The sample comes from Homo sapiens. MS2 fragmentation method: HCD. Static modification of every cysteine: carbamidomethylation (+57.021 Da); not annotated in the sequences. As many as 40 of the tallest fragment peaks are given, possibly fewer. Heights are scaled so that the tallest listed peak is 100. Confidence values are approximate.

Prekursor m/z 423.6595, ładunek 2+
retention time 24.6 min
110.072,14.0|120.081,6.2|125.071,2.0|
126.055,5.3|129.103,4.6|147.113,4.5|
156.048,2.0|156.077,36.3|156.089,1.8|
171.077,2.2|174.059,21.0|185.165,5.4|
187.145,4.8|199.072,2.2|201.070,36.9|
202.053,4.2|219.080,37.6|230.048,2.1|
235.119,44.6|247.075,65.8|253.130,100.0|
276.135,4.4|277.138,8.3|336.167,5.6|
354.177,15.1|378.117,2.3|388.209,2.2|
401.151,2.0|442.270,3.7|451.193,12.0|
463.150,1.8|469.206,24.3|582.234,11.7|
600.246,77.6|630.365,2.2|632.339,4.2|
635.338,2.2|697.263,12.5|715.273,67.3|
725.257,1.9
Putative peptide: MDMDTPH [very high, 99%]
Mods: none | Formula: C33H51N9O13S2 | Theoretical neutral mass: 845.3048 Da | Precursor mass error: -0.4 ppm | Bonds covered: 6 of 6 | Order not shown by the fragments: none
Fragment matches:
mz,ion
110.072,H immonium
156.077,y1
219.080,a2
235.119,y2-18
247.075,b2
253.130,y2
336.167,y3-18
354.177,y3
378.117,b3
451.193,y4-18
463.150,int(DMDT)
469.206,y4
582.234,y5-18
600.246,y5
697.263,y6-18
715.273,y6